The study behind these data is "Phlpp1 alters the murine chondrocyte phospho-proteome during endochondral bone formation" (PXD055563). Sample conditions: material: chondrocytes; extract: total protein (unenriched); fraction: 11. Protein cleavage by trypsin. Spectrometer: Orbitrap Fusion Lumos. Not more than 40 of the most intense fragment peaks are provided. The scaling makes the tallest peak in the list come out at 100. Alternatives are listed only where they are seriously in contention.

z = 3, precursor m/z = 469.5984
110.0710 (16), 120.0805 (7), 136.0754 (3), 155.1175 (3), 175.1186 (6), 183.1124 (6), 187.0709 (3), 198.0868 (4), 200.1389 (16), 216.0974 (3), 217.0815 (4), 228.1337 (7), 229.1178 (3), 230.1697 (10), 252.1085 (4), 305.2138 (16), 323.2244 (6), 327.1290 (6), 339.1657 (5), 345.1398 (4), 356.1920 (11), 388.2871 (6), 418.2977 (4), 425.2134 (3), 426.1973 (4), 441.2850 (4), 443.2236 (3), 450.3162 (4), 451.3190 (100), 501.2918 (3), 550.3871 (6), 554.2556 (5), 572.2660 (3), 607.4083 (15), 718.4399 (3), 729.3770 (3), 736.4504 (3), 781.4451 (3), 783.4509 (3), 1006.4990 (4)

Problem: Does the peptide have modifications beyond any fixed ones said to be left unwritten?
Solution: Yes. What should be reported: a TMTpro tag on K10.

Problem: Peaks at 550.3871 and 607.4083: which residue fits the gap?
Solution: A gap of 57.0212 fits glycine (G), residue mass 57.0215.

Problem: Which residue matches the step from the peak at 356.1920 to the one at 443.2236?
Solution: Gap of 87.0316 observed, consistent with residue mass 87.0320 for serine (S).

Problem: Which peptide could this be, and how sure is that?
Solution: NLQSEVEGVK[+304.2071]
Confidence: 0.99

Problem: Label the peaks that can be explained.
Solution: EG internal 187.0709 | QS-H2O internal 198.0868 | a2 200.1389 | QS internal 216.0974 | SE internal 217.0815 | b2 228.1337 | EV internal 229.1178 | whole tag 305.2138 | QSE-H2O internal 327.1290 | b3-NH3 339.1657 | QSE internal 345.1398 | b3 356.1920 | b4-H2O 425.2134 | b4-NH3 426.1973 | b4 443.2236 | y1 451.3190 | y2 550.3871 | b5-H2O 554.2556 | b5 572.2660 | y3 607.4083 | y4-H2O 718.4399 | y4 736.4504

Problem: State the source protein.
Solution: Vesicle-associated membrane protein 8 (Vamp8, O70404), residues 15 to 24.

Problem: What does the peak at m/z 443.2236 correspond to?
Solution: Peak at m/z 443.2236, assigned b4: the first 4 residues (NLQS), charge 1+.